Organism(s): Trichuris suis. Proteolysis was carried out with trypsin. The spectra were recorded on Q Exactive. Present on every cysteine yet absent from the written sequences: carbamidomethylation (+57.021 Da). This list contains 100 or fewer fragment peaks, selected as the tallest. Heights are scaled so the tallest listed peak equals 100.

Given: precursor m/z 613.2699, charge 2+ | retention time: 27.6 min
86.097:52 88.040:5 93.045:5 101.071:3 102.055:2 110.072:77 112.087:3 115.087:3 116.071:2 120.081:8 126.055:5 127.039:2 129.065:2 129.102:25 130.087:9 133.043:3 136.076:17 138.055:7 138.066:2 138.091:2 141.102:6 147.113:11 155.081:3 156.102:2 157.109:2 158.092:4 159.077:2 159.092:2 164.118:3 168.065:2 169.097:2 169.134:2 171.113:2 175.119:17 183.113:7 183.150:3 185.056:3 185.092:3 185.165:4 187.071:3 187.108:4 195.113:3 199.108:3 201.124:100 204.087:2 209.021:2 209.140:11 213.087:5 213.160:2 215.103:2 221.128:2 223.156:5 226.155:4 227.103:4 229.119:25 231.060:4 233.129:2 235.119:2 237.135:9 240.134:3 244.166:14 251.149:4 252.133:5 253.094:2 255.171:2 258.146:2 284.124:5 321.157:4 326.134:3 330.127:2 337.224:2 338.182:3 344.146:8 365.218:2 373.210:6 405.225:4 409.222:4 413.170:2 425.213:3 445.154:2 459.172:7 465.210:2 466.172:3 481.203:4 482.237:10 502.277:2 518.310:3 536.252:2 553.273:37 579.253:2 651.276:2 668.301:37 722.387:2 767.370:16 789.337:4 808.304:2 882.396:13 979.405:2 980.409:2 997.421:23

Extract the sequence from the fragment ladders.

The precursor, m/z 613.2699 with charge state 2+, has neutral mass 1224.525 Da.

y series, C-terminal end first, starting from the mass of water plus a proton (19.018):
y1 175.119: +156.101 = R
y2 338.182: +163.063 = Y
y3 425.213: +87.031 = S
y4 482.237: +57.024 = G
y5 553.273: +71.036 = A
y6 668.301: +115.028 = D
y7 767.370: +99.069 = V
y8 882.396: +115.026 = D
y9 997.421: +115.025 = D
Beyond the last y ion, up to the whole peptide (MH+): 228.11 = maybe D + L/I, or E + V, or M + P; order not shown

For the b series, read from the N-terminus and start from a proton (1.007):
b2 229.119: +228.112 = maybe D + L/I, or E + V, or M + P; order not shown
b3 344.146: +115.027 = D
b4 459.172: +115.026 = D

What the steps support is [gap 228.112]DDVDAGSYR; they leave the rest open.

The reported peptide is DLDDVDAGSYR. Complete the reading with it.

DL weighs 228.111, for the gap of 228.112.
The peptide's calculated mass is 1224.526 Da.

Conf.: very strong
Peak labels:
86.097  Imm-L/I
88.040  a(1)
101.071  int(AG-CO)
112.087  Imm-R-NH3
129.065  int(AG)
136.076  Imm-Y
157.109  y(1)-H2O
158.092  y(1)-NH3
159.077  int(DA-CO)
175.119  y(1)
187.071  int(DA)
187.108  int(DV-CO)
201.124  a(2)
215.103  int(DV)
229.119  b(2)
231.060  int(DD)
321.157  y(2)-NH3
326.134  b(3)-H2O
338.182  y(2)
344.146  b(3)
425.213  y(3)
445.154  int(DDVD)
459.172  b(4)
465.210  y(4)-NH3
482.237  y(4)
536.252  y(5)-NH3
553.273  y(5)
651.276  y(6)-NH3
668.301  y(6)
767.370  y(7)
882.396  y(8)
979.405  y(9)-H2O
980.409  y(9)-H2O iso1
997.421  y(9)